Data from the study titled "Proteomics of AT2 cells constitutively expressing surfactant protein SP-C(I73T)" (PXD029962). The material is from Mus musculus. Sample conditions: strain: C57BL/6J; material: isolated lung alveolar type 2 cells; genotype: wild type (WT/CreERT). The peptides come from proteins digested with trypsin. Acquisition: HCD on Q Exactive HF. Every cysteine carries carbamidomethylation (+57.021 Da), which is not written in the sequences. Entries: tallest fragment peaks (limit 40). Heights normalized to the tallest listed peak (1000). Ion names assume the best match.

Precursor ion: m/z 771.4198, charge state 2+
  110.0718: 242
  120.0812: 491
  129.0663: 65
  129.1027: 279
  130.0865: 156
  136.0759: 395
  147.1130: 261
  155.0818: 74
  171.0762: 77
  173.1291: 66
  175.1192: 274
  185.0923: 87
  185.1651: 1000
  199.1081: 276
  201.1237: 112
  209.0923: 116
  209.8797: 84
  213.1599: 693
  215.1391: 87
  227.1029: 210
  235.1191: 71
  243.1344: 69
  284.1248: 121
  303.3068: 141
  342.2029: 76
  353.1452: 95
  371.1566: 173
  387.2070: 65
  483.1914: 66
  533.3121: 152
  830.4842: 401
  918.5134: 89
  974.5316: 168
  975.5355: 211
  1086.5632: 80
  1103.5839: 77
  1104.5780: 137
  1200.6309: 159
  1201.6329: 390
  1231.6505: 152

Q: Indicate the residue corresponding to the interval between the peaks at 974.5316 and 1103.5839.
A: A difference of 129.0523 is observed; it matches glutamate (E), residue mass 129.0426.

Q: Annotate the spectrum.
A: 147.1130 = y_1 +K, 533.3121 = y_4 +CLL, 830.4842 = y_7 +PSL, 974.5316 = y_9 +GS, 1103.5839 = y_10 +E, 1200.6309 = y_11 +P, 213.1599 = b_2 +VL, 342.2029 = b_3 +E, 129.1027 = y_1-H2O, 130.0865 = y_1-NH3, 185.1651 = a_2, 173.1291 = int. SL-CO, 185.0923 = int. SP, 199.1081 = int. EP-CO, 201.1237 = int. SL, 209.0923 = int. EP-H2O, 215.1391 = int. LE-CO, 227.1029 = int. EP, 243.1344 = int. LE, 284.1248 = int. PEG, 371.1566 = int. PEGS, 387.2070 = int. LCL

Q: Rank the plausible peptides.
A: VLEPEGSPSLCLLK
Posterior probability: 0.99

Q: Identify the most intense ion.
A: Ion a_2 is the peak at m/z 185.1651: the first 2 residues (VL), charge 1+, minus CO.

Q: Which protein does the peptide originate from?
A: Mucosa-associated lymphoid tissue lymphoma translocation protein 1 homolog (Malt1, Q2TBA3), residues 87 to 100.